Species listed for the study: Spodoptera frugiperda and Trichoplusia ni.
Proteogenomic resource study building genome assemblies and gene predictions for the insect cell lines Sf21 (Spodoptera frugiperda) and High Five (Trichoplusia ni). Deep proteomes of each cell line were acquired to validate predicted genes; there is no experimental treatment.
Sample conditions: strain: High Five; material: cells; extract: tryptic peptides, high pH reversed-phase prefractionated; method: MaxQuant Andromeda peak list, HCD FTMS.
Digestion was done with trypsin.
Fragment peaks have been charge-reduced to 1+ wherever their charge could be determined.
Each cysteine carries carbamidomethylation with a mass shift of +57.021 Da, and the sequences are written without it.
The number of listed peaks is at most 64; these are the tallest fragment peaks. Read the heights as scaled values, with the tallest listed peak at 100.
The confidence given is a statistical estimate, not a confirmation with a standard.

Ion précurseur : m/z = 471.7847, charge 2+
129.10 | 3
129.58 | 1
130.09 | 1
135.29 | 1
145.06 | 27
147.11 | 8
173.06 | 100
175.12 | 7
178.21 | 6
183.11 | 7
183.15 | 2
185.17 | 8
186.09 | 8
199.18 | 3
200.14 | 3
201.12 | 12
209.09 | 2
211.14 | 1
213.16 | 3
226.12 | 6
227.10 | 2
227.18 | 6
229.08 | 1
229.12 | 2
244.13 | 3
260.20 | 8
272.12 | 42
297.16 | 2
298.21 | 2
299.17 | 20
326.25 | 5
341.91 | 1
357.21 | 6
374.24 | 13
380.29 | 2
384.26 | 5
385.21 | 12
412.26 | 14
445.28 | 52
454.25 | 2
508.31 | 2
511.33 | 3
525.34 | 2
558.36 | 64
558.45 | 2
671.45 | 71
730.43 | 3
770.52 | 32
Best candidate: (carb)-EVLLANIK [0.90]
PTMs: carbamylation on the N-terminus; Monoisotopic mass: 941.5546 Da; Precursor mass error: +0.3 ppm; Cleavages seen: 7 of 7; Measured neutral mass: 941.555 Da
Annotation:
129.10: y1-H2O
130.09: y1-NH3
145.06: a1
147.11: y1
173.06: b1
185.17: internal VL-CO
186.09: internal AN
199.18: internal LL-CO
213.16: internal VL
227.18: internal LL
244.13: a2
260.20: y2
272.12: b2
298.21: internal LLA
299.17: internal LAN
326.25: internal VLL
357.21: a3
374.24: y3
385.21: b3
412.26: internal LLAN
445.28: y4
558.36: y5
671.45: y6
770.52: y7